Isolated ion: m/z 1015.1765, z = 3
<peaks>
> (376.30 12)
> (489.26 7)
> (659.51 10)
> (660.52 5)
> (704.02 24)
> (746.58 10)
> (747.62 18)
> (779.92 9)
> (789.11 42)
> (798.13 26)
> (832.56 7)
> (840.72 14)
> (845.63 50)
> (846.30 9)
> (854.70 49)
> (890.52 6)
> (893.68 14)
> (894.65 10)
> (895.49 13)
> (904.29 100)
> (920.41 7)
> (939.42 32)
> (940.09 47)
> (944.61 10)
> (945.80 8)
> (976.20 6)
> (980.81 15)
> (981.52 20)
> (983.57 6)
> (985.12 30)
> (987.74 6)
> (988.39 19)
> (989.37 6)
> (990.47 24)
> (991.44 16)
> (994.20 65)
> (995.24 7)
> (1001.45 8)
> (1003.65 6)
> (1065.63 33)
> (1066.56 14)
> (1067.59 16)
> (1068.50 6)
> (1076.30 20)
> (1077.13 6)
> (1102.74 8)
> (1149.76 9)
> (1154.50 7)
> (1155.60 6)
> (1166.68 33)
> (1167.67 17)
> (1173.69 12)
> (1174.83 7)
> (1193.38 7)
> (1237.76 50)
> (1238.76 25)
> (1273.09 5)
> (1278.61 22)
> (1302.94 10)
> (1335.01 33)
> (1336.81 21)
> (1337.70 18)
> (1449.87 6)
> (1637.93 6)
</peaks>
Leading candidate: [TMT6plex]-DSVTC[Carbamidomethyl]AGFSHDSTLVATGDM[Oxidation]SGLLK[TMT6plex] [near certain, 99%]
Modified residues: a TMT 6/10/11-plex tag on the N-terminus, carbamidomethylation on C5, oxidation on M20 and a TMT 6/10/11-plex tag on K25 | Chemical formula: C123[13C]8H213N31[15N]2O45S2 | Calculated monoisotopic mass: 3042.5044 Da | Matched intensity: 65% | Bonds covered: 14 of 24 | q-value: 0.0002
Assigned peaks: 376.30 (y1), 659.51 (y4), 660.52 (y4 13C), 704.02 (b11++), 746.58 (y5), 747.62 (b12++), 789.11 (b13-H2O++), 798.13 (b13++), 845.63 (b14-H2O++), 854.70 (b14++), 893.68 (y6), 894.65 (y6 13C), 904.29 (b15++), 920.41 (b7), 939.42 (b16++), 990.47 (b17++ or y7-H2O), 1065.63 (y8), 1066.56 (y8 13C), 1067.59 (b8), 1068.50 (b8 13C), 1076.30 (b19++), 1149.76 (b20++), 1154.50 (b9), 1155.60 (b9 13C), 1166.68 (y9), 1167.67 (y9 13C), 1193.38 (b21++), 1237.76 (y10), 1238.76 (y10 13C), 1335.01 (b24++), 1336.81 (y11), 1337.70 (y11 13C), 1449.87 (y12), 1637.93 (y14)

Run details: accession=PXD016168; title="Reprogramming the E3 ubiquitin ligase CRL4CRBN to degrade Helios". Taxon: Homo sapiens. The proteins were cleaved with trypsin. Recorded with CID fragmentation (instrument: Orbitrap Fusion Lumos). The fragment scans are low resolution (about ±0.5 m/z).